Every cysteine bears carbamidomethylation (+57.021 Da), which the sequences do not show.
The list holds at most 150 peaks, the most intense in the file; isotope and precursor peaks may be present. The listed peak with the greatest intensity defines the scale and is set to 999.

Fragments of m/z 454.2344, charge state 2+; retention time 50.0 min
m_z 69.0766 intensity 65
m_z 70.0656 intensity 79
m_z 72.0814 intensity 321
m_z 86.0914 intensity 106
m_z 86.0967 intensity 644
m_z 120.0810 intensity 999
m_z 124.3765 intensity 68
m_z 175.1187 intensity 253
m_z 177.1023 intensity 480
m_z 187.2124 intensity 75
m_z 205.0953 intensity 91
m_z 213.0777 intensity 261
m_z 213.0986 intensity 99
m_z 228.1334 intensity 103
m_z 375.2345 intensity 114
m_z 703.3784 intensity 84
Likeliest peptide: GFDNVSIR (probable)
Calculated mass: 906.4559 Da
Share of listed intensity explained: 78%
Backbone bonds with an ion: 3 of 7
Precursor neutral mass: 906.454 Da
Assignments:
y1 175.1187
y3 375.2345
y6 703.3784
b2 205.0953
a2 177.1023
immonium V 72.0814
immonium L/I 86.0967
immonium F 120.0810

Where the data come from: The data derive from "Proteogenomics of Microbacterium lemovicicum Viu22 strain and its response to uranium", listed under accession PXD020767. Material from Microbacterium sp. LEw-1055 was analysed. Sample conditions: strain: Viu22. Peptides were generated by digestion with trypsin. For these measurements the instrument was Q Exactive HF.